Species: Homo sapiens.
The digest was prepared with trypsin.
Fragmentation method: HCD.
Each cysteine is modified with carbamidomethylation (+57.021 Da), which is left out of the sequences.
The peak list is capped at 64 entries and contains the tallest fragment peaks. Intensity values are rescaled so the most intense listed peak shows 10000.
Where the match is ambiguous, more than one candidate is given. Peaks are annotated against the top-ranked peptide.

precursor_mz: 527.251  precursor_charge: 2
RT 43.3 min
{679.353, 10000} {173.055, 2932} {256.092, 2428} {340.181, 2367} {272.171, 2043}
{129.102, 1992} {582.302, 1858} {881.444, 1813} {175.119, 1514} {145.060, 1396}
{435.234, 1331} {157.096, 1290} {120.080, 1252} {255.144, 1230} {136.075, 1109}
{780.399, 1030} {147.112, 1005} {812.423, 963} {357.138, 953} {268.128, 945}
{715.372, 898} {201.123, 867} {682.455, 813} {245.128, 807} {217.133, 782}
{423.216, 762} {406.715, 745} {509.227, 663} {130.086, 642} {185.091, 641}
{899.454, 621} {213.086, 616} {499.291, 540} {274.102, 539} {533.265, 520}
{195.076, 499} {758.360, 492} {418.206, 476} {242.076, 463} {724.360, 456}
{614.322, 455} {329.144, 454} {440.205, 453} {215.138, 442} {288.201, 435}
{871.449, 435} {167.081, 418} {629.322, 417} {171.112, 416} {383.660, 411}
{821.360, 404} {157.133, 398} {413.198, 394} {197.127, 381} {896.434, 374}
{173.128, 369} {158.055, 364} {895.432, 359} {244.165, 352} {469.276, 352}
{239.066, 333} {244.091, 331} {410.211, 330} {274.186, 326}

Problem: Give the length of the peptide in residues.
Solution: The peptide has 8 residues.

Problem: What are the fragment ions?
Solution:
y1 +R	175.119
y2 +P	272.171
y3 +Y	435.234
y4 +F	582.302
y5 +P	679.353
y5^2	340.181
y6 +T	780.399
y7 +T	881.444
b1 +(+43.01)-E	173.055
b2 +T	274.102
y2-NH3	255.144
y3-NH3	418.206
b2-H2O	256.092
b3-H2O	357.138
a1	145.060
internal PF-CO	217.133
internal PF	245.128
immonium F	120.080
immonium Y	136.075

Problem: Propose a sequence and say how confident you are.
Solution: (+43.01)-ETTPFYPR
Assignment confidence: very high, 99%